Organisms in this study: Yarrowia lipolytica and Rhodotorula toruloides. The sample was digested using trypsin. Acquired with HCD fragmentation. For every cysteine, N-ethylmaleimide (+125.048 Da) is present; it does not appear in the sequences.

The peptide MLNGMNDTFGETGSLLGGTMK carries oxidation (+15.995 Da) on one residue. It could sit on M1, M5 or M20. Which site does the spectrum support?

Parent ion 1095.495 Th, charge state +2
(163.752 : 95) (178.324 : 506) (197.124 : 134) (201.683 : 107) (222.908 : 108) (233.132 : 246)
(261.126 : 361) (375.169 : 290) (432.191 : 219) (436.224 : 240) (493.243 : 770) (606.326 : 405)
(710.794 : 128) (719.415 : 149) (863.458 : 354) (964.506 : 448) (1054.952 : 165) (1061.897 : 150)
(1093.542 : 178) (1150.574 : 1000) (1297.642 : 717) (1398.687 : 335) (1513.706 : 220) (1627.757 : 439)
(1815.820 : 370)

The assignment to M1 agrees with b3 at 375.169, b4 at 432.191 and y18 at 1815.820, while the assignment to M5 does not. The assignment to M1 agrees with y5 at 493.243, y12 at 1150.574 and y13 at 1297.642, while the assignment to M20 does not. Modified at M1: M[Oxidation]LNGMNDTFGETGSLLGGTMK.

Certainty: 99%
What each peak is:
233.132 a2
261.126 b2
375.169 b3
432.191 b4
436.224 y4
493.243 y5
606.326 y6
719.415 y7
863.458 y9
964.506 y10
1093.542 y11
1150.574 y12
1297.642 y13
1398.687 y14
1513.706 y15
1627.757 y16
1815.820 y18